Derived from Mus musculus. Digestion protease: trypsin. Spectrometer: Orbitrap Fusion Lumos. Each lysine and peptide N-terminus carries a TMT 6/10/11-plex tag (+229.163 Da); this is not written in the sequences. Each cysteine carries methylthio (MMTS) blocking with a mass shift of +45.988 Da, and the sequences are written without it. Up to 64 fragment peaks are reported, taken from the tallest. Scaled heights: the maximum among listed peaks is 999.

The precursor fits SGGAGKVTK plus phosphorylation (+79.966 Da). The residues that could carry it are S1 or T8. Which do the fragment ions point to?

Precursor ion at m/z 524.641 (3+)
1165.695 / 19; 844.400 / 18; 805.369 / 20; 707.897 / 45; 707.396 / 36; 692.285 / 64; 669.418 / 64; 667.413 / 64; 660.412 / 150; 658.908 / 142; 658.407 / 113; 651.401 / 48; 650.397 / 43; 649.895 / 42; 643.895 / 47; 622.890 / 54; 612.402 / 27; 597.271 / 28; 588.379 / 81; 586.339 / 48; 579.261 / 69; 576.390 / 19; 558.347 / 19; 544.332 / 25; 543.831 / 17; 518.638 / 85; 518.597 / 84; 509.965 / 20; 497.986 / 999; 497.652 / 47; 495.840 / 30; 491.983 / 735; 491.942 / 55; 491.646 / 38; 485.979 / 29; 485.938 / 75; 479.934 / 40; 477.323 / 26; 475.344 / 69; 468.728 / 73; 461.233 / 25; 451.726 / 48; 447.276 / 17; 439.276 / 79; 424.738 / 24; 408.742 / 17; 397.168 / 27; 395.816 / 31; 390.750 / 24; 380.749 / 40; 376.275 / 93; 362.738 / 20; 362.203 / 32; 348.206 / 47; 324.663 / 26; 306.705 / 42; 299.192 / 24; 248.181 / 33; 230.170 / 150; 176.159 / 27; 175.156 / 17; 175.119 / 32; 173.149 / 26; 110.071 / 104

What is seen for b1 at 397.168, y5++ at 495.840 and y8++ at 588.379 fits S1 and does not fit T8. S(+79.97)GGAGKVTK, modified at S1.

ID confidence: confident, 99%
Peak identities: 491.983 -> p-H3PO4+++, 230.170 -> whole tag, 376.275 -> y1, 518.638 -> p-H2O+++, 588.379 -> y8++, 495.840 -> y5++, 397.168 -> b1, 477.323 -> y2, 576.390 -> y3